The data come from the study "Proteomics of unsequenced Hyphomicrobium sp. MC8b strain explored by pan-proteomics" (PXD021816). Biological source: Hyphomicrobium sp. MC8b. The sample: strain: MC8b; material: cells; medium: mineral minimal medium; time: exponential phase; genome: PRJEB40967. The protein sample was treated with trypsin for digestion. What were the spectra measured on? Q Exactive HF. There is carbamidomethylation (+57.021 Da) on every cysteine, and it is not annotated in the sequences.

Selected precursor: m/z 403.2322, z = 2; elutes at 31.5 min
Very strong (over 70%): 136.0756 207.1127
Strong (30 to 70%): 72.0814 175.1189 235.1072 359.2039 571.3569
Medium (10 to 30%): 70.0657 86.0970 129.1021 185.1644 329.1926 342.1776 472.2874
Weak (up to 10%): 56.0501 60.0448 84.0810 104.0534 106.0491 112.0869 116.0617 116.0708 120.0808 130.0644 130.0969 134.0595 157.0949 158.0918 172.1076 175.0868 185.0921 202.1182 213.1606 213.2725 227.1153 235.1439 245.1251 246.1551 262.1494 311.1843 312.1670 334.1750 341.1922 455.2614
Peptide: AYVLPSR
Certainty: high
Also possible: none
Modifications: none | Molecular formula: C37H60N10O10 | Calculated mass: 804.4494 Da | Precursor mass error: +0.6 ppm | Share of listed intensity explained: 85% | Backbone bonds with an ion: 5 of 6 | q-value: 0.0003 | Neutral mass: 804.450 Da | Order not shown by the fragments: A1-Y2
Interpreted peaks: 60.04 immonium S, 70.07 immonium P, 72.08 immonium V, 86.10 immonium L/I, 112.09 immonium R-NH3, 136.08 immonium Y, 158.09 y1-NH3, 175.12 y1, 185.09 int(PS), 185.16 int(VL-CO), 207.11 a2, 213.16 int(VL), 235.11 b2, 245.13 y2-NH3, 262.15 y2, 334.18 b3, 341.19 y3-H2O, 342.18 y3-NH3, 359.20 y3, 455.26 y4-NH3, 472.29 y4, 571.36 y5